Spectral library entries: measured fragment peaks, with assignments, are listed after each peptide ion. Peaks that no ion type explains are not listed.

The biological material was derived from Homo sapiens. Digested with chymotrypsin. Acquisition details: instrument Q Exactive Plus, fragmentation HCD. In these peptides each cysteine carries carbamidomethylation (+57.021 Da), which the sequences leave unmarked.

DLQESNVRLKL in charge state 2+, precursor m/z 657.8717
{101.0712, 38} (imm(Q))
{201.1230, 100} (a2)
{229.1180, 36} (b2)
{230.1136, 5} (internal QE-CO)
{258.1077, 15} (internal QE)
{260.1961, 10} (y2)
{357.1761, 19} (b3)
{398.2871, 9} (internal RLK)
{486.2186, 7} (b4)
{529.3809, 15} (y4)
{534.8106, 29} (y9-H2O++)
{535.3052, 32} (y9-NH3++)
{543.8158, 19} (y9++)
{600.3576, 10} (y10++)
{628.4489, 7} (y5)
{648.8680, 10} (precursor-H2O++)
{649.3626, 15} (precursor-NH3++)
{742.4922, 14} (y6)
{829.5233, 54} (y7)
{940.5516, 7} (y8-H2O)
{942.4566, 8} (b8)
{958.5660, 70} (y8)
{1055.5435, 9} (b9)
{1069.5996, 14} (y9-NH3)
{1086.6250, 29} (y9)
Confidence: 0.99

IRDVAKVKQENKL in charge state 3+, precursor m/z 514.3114
{132.1020, 25} (y1)
{260.1973, 15} (y2)
{380.2229, 11} (y6++)
{382.7428, 19} (b7-H2O++)
{385.2205, 18} (b3)
{391.7484, 27} (b7++)
{455.7952, 24} (b8++)
{476.6155, 58} (y12+++)
{484.2868, 16} (b4)
{508.3094, 22} (precursor-H2O+++)
{508.6360, 100} (precursor-NH3+++)
{511.3158, 12} (b9-NH3++)
{519.8272, 15} (b9++)
{555.3247, 52} (b5)
{584.3466, 40} (b10++)
{613.3307, 11} (y5-H2O)
{614.3174, 17} (y5-NH3)
{631.3392, 10} (y5)
{632.8532, 30} (b11-NH3++)
{641.3685, 54} (b11++)
{683.4204, 55} (b6)
{696.9055, 15} (b12-NH3++)
{705.4169, 27} (b12++)
{705.9123, 31} (y12-NH3++)
{714.4188, 35} (y12++)
{754.4932, 12} (a7)
{759.4352, 22} (y6)
{764.4775, 12} (b7-H2O)
{782.4867, 24} (b7)
Confidence: 0.99

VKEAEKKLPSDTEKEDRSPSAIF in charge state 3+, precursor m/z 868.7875
{120.0807, 21} (imm(F))
{166.0859, 37} (y1)
{228.1702, 27} (b2)
{279.1695, 25} (y2)
{357.2144, 18} (b3)
{557.2902, 15} (b5)
{613.3416, 22} (b11++)
{685.3885, 15} (b6)
{690.3425, 20} (y12++)
{728.3859, 20} (b13++)
{777.4245, 14} (y7)
{792.4337, 19} (b14++)
{793.0668, 21} (y21+++)
{813.4798, 15} (b7)
{835.7640, 26} (y22+++)
{839.8976, 31} (y15++)
{862.7828, 38} (precursor-H2O+++)
{892.4496, 14} (y8)
{896.4395, 20} (y16++)
{926.5648, 28} (b8)
{960.4850, 23} (y17++)
{1021.4927, 28} (y9)
{1024.5333, 23} (y18++)
{1089.0546, 13} (y19++)
{1124.5751, 29} (y20++)
{1149.5934, 27} (y10)
{1163.5953, 100} (b21++)
{1189.0959, 43} (y21++)
{1220.1431, 31} (b22++)
{1225.6793, 15} (b11)
Confidence: 0.99